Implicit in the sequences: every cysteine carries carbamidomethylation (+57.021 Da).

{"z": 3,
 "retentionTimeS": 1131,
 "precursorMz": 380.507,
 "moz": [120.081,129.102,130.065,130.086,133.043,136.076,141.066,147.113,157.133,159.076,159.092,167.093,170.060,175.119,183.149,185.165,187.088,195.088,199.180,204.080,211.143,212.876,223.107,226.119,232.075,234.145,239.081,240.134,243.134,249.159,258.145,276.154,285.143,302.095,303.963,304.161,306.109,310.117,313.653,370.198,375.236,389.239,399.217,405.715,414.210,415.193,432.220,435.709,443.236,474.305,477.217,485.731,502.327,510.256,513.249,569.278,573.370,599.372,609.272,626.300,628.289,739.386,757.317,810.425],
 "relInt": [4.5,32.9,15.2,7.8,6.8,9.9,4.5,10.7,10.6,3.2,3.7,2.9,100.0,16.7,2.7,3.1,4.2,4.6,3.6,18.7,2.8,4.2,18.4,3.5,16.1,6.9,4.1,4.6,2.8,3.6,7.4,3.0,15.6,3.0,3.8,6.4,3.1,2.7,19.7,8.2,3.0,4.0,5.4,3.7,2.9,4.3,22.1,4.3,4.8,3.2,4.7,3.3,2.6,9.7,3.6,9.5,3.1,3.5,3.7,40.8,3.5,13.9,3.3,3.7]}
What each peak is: none made
Matches: unknown

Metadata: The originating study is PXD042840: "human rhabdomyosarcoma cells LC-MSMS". Sample source (organism): Homo sapiens. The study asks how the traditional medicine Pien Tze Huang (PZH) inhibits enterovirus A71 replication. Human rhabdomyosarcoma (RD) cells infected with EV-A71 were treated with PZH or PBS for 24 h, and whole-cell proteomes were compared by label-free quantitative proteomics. Sample details: run type: blank. Proteolysis: trypsin. The instrument in this experiment was Q Exactive HF; ions were fragmented by HCD.